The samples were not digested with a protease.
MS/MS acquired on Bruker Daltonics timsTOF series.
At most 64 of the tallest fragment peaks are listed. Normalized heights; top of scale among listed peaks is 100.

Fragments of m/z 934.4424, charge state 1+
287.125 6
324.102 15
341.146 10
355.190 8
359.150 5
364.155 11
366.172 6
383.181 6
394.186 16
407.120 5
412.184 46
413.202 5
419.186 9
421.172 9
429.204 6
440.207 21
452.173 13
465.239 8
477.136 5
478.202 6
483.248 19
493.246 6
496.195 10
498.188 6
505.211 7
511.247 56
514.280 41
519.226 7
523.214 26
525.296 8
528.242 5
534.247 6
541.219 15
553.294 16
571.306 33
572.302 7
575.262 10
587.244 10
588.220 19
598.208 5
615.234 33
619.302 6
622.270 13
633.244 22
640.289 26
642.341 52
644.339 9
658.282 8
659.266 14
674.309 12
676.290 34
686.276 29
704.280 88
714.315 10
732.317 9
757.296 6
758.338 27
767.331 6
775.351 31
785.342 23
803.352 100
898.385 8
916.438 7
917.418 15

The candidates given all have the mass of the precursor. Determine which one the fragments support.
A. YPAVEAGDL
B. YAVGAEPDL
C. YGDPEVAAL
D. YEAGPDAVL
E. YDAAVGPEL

The peptide is YEAGPDAVL (D).

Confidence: 99%
Identified fragments: 341.146 (internal AGPD), 364.155 (b3), 421.172 (b4), 514.280 (y5), 553.294 (y6-H2O), 571.306 (y6), 572.302 (y6 13C), 615.234 (b6-H2O), 633.244 (b6), 642.341 (y7), 676.290 (a7), 686.276 (b7-H2O), 704.280 (b7), 775.351 (a8), 785.342 (b8-H2O), 803.352 (b8), 916.438 (prec-H2O), 917.418 (prec-NH3)